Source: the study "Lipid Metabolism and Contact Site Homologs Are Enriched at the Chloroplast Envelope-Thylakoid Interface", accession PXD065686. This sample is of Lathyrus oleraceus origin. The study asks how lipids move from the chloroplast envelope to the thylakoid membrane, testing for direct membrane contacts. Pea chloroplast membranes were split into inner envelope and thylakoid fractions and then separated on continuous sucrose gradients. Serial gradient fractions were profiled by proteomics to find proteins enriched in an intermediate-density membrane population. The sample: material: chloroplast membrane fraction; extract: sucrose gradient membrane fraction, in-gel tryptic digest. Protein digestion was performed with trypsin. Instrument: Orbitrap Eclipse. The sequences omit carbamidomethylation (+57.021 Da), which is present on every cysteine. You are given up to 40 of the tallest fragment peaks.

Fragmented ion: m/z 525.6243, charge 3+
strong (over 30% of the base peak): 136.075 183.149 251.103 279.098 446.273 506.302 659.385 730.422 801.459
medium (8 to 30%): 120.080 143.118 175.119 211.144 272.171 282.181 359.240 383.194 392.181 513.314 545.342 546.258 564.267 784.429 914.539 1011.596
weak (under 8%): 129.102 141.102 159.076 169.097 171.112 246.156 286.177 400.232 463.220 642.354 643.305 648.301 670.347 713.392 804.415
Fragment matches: Y immonium = 136.075, y1 = 175.119, int. PI-CO = 183.149, int. PI = 211.144, y2 = 246.156, a2 = 251.103, b2 = 279.098, int. PIA = 282.181, int. LAT = 286.177, y3 = 359.240, b3 = 392.181, y4 = 446.273, b4 = 463.220, y10++ = 506.302, y5 = 545.342, b5-H2O = 546.258, b5 = 564.267, y6-NH3 = 642.354, b6-H2O = 643.305, y6 = 659.385, y7-NH3 = 713.392, y7 = 730.422, y8-NH3 = 784.429, y8 = 801.459, y9 = 914.539, y10 = 1011.596
Ranking:
1. DYLATPIAANVSLAR (confidence 99%)
Chemical formula: C70H115N19O22
Theoretical neutral mass: 1573.8464 Da
Error: +3.0 ppm
Explained intensity: 85%
Bonds covered: 13 of 14
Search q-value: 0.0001
From protein: Ferritin (KIW84_076769, A0A9D4W0Q4)
Position in protein: 68-82
Protein's organism: Pisum sativum
Stretches of unproven order: D1-Y2